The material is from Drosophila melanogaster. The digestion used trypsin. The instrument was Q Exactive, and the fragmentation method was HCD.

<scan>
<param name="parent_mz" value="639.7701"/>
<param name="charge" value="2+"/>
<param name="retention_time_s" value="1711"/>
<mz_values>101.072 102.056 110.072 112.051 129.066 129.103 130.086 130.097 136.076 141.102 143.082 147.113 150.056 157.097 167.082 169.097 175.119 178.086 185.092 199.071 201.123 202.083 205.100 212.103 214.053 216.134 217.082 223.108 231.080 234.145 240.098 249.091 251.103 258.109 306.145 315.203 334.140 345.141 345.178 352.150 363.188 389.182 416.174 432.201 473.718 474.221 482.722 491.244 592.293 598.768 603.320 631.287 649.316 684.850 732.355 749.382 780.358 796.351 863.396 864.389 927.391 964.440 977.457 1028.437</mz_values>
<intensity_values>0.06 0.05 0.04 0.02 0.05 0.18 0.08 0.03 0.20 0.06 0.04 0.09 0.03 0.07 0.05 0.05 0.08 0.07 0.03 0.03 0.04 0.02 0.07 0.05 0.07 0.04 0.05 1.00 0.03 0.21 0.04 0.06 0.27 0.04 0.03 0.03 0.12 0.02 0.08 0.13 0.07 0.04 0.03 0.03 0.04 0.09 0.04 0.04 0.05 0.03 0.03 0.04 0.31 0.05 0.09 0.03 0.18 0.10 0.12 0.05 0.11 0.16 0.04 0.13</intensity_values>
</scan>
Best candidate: SYTMM[Oxidation]GTQESK (50%); or SYTM[Oxidation]MGTQESK (45%)
Observed mass: 1277.526 Da
Ions assigned, taking the likeliest candidate: 223.108: a2, 649.316: y6, 251.103: b2, 234.145: y2, 136.076: imm(Y), 129.103: y1-H2O, 964.440: y9-CH4SO, 1028.437: y9, 352.150: b3, 334.140: b3-H2O, 863.396: y8-CH4SO, 927.391: y8, 796.351: y7, 147.113: y1, 732.355: y7-CH4SO, 474.221: y4-NH3, 130.086: y1-NH3, 345.178: y3-H2O, 363.188: y3, 101.072: imm(Q), 102.056: imm(E), 217.082: int ES, 592.293: y5, 216.134: y2-H2O, 258.109: int QE, 491.244: y4, 240.098: int QE-H2O, 199.071: int ES-H2O, 345.141: int QES